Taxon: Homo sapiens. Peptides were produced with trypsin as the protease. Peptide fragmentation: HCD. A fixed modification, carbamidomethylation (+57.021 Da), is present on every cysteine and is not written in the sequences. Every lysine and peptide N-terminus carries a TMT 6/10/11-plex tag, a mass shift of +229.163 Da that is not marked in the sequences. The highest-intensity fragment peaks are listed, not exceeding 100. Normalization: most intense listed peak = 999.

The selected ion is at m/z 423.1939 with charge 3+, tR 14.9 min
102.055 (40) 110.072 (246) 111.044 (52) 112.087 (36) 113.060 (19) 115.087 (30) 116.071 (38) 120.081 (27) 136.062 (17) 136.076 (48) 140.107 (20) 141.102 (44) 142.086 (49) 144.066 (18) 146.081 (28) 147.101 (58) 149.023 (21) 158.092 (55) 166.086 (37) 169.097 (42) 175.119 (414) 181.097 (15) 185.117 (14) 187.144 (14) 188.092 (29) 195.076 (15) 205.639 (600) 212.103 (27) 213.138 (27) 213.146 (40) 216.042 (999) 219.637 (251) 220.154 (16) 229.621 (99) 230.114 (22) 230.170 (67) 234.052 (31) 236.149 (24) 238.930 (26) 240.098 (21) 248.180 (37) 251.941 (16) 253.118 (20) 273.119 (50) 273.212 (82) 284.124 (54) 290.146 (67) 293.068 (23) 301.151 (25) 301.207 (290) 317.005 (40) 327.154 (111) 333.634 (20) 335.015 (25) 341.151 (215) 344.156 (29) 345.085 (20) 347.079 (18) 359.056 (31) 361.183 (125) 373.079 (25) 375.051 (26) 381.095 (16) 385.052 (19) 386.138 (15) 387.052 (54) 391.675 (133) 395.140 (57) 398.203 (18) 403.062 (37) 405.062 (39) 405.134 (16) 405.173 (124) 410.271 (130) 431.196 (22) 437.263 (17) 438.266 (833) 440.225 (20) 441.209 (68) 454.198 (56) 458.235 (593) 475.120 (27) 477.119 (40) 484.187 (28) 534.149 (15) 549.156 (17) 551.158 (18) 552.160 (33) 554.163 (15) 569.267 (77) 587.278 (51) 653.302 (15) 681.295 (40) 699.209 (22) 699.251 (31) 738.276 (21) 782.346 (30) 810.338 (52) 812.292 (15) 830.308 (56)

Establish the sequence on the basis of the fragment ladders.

With a charge of 3+, the precursor at m/z 423.1939 amounts to 1266.560 Da as a neutral molecule.

Beginning at water plus a proton (19.018), read the y ions from the C-terminus:
y1 175.119: +156.101 = R
y2 290.146: +115.027 = D
y3 361.183: +71.037 = A
y4 458.235: +97.052 = P
y5 587.278: +129.043 = E
y6 830.308: +243.030 = Y(+79.97)
MH+ - last y ion: 437.26 = perhaps A + H, after taking off the terminal +229.16 (order unknown)

From a start of one proton (1.007), the b ions read from the N-terminal end:
b1 301.207: +300.200 = A with the terminal +229.16
b2 438.266: +137.059 = H
b3 681.295: +243.029 = Y(+79.97)
b4 810.338: +129.043 = E

The spectrum matches AHY[Phospho]EPADR, whose calculated mass is 1266.560 Da.

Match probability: 99%
Labelled peaks: 175.12 (y1); 290.15 (y2); 361.18 (y3); 181.10 (y3++); 458.24 (y4); 229.62 (y4++); 587.28 (y5); 830.31 (y6); 484.19 (y7++); 301.21 (b1); 438.27 (b2); 219.64 (b2++); 681.30 (b3); 341.15 (b3++); 810.34 (b4); 454.20 (b5++); 158.09 (y1-NH3); 273.12 (y2-NH3); 344.16 (y3-NH3); 440.23 (y4-H2O); 441.21 (y4-NH3); 569.27 (y5-H2O); 812.29 (y6-H2O); 273.21 (a1); 410.27 (a2); 653.30 (a3); 782.35 (a4); 141.10 (internal PA-CO); 169.10 (internal PA); 284.12 (internal PAD); 345.09 (internal Y[Phospho]E-CO); 373.08 (internal Y[Phospho]E); 381.10 (internal HY[Phospho]); 102.06 (imm(E)); 110.07 (imm(H)); 112.09 (imm(R-NH3)); 136.08 (imm(Y)); 216.04 (imm(Y(ph))); 230.17 (whole tag)